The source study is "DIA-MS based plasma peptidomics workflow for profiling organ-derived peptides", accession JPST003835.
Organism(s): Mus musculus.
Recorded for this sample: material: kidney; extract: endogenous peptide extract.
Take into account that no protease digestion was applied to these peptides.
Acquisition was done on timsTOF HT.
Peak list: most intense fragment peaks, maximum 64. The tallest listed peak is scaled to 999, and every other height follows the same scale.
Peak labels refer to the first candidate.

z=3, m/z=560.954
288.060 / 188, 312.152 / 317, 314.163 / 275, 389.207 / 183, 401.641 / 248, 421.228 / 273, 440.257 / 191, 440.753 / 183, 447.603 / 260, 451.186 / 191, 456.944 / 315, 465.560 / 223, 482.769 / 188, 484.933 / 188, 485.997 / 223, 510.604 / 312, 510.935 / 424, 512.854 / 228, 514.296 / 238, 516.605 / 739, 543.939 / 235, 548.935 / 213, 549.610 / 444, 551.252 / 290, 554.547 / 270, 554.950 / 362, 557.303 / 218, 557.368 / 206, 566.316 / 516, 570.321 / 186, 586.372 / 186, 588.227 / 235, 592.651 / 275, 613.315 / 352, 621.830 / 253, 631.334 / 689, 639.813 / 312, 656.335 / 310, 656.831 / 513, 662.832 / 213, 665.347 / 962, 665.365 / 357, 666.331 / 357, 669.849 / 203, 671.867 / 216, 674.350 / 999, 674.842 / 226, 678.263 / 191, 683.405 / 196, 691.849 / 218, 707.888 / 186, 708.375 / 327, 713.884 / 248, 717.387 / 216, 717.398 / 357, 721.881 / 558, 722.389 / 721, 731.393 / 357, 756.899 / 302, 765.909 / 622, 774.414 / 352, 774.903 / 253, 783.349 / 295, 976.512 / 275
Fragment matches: 440.26 = b8-H2O(2+), 440.75 = b8-NH3(2+), 451.19 = internal FSES, 554.95 = prec-H2O(3+), 557.30 = b10-H2O(2+), 566.32 = b10(2+), 621.83 = b11-H2O(2+), 665.35 = b12-H2O(2+), 674.35 = b12(2+), 721.88 = b13-H2O(2+), 722.39 = b13-NH3(2+), 765.91 = b14-NH3(2+), 774.41 = b14(2+)
Best candidate: QTQKSKPVFSESLSD, 0.60; alternatively none of these, 0.40